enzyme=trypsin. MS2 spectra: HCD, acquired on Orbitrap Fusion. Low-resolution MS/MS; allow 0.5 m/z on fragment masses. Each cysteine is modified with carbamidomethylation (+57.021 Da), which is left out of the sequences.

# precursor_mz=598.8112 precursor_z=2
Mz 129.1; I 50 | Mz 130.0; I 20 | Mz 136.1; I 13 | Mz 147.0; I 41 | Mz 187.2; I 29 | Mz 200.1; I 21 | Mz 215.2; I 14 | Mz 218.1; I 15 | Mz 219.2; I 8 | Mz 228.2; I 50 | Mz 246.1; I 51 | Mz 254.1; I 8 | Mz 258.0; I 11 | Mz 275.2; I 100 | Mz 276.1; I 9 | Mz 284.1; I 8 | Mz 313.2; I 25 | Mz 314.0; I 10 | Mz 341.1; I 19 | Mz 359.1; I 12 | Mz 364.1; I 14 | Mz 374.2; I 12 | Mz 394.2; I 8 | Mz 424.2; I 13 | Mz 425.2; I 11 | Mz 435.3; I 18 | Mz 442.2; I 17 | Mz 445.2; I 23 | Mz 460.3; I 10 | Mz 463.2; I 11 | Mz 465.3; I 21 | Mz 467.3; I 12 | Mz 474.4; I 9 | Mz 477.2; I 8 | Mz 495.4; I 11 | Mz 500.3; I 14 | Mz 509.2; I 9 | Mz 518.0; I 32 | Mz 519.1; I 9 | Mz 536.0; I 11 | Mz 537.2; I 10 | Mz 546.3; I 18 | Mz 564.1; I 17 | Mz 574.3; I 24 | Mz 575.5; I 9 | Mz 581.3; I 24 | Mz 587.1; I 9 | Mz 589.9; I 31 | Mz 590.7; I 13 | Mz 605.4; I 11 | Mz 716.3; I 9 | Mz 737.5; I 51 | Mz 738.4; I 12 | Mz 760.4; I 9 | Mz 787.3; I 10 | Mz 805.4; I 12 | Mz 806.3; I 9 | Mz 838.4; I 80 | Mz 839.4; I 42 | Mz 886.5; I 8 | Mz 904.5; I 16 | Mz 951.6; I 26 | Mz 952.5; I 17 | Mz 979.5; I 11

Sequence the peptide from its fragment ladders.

A neutral mass of 1195.608 Da follows from the precursor at m/z 598.8112 with charge 2+.

y ions, from the C-terminus, starting at water plus a proton (19.018):
y1 147.0: +128.0 = K/Q
y2 275.2: +128.2 = K/Q
y3 374.2: +99.0 = V
y4 445.2: +71.0 = A
y5 574.3: +129.1 = E
y6 737.5: +163.2 = Y
y7 838.4: +100.9 = T
y8 951.6: +113.2 = L/I
Delta (MH+ - last y): 245.0 = a mass that would fit M + N

Reading the b ions from the N-terminus, with a proton (1.007) as the start:
b? 246.1: +245.1 = a mass that would fit M + N
b? 359.1: +113.0 = L/I
b? 460.3: +101.2 = T

So far the sequence reads [245.1 Da]LTYEAV(K/Q)(K/Q), with masses in place of the unread parts. Each L may be isoleucine.

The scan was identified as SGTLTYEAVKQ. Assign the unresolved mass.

245.1 = SGT (calculated 245.101)
Whole peptide: calculated 1195.608 Da, measured 1195.608.

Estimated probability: 99%
Ions assigned:
275.2,y2
838.4,y7
246.1,b3
737.5,y6
228.2,b3-18
129.1,y1-18
839.4,y7 iso1
147.0,y1
518.0,y9-18^2
589.9,prec-18^2
951.6,y8
574.3,y5
445.2,y4
341.1,b4-18
442.2,b5-18
952.5,y8 iso1
904.5,b9-18
218.1,a3
136.1,immonium Y
805.4,b8-18
738.4,y6 iso1
374.2,y3
359.1,b4
460.3,b5
575.5,y5 iso1